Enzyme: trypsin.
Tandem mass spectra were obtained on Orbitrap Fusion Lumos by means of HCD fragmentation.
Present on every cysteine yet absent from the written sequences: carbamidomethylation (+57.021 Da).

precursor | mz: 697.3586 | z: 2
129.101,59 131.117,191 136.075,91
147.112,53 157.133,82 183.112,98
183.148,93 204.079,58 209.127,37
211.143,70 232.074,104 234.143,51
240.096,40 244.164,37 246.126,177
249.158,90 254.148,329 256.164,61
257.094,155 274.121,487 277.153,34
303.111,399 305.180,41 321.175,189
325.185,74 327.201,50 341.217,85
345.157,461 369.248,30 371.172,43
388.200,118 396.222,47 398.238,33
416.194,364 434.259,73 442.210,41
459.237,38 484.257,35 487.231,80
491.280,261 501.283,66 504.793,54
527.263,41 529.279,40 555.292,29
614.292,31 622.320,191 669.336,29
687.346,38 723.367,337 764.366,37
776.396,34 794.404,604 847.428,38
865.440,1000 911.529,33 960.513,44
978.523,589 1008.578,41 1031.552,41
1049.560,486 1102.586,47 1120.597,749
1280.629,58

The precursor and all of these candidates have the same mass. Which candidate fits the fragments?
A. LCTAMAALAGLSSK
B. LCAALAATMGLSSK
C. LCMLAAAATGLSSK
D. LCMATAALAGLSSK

LCAALAATMGLSSK, choice B. b and y ions matched in the spectrum: 8 for A, 17 for B, 8 for C and 8 for D.

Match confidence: 0.99
Identified fragments: 865.440 [y9]; 1120.597 [y12]; 794.404 [y8]; 978.523 [y10]; 274.121 [b2]; 1049.560 [y11]; 345.157 [b3]; 303.111 [internal CAA]; 416.194 [b4]; 723.367 [y7]; 491.280 [y5]; 622.320 [y6]; 321.175 [y3]; 246.126 [a2]; 388.200 [a4]; 232.074 [internal CA]; 434.259 [y4]; 501.283 [a5]; 256.164 [internal AAL]; 129.101 [y1-H2O]; 204.079 [internal CA-CO]; 1280.629 [y13]; 147.112 [y1]; 234.143 [y2]; 327.201 [internal AALA]; 1102.586 [y12-H2O]; 960.513 [y10-H2O]; 1031.552 [y11-H2O]; 529.279 [b5]; 847.428 [y9-H2O]; 776.396 [y8-H2O]